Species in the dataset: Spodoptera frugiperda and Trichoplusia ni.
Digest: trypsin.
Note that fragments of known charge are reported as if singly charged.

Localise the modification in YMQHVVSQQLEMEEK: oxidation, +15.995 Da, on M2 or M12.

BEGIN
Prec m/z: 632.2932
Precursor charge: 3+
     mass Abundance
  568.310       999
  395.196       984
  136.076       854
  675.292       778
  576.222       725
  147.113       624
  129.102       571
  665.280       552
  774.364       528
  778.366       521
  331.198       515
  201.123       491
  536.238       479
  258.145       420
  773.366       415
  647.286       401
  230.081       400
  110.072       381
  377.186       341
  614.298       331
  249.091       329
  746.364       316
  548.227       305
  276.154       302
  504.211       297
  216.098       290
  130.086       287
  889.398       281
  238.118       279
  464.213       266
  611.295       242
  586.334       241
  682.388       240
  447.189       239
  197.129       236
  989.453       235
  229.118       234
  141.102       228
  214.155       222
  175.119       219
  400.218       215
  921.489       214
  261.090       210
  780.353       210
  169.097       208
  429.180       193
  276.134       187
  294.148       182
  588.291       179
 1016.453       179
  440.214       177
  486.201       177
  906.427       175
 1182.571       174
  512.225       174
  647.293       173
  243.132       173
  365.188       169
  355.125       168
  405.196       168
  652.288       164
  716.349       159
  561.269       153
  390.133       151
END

Position of the modification: M2. Written out: YM[+15.9949]QHVVSQQLEMEEK. The modification must be on M2, not on M12, to fit b4 at 576.222, y5 at 665.280 and b5 at 675.292.

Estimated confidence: 0.99
Ion assignments: 136.076 -> Imm-Y, 675.292 -> b5, 576.222 -> b4, 147.113 -> y1, 129.102 -> y1-H2O, 665.280 -> y5, 774.364 -> b6, 778.366 -> y6, 536.238 -> y4, 258.145 -> y2-H2O, 110.072 -> Imm-H, 746.364 -> a6, 548.227 -> a4, 276.154 -> y2, 130.086 -> y1-NH3, 889.398 -> y7-NH3, 611.295 -> b5-CH4SO, 989.453 -> b8, 906.427 -> y7, 512.225 -> b4-CH4SO, 647.293 -> a5, 405.196 -> y3, 561.269 -> y9++, 390.133 -> internal EME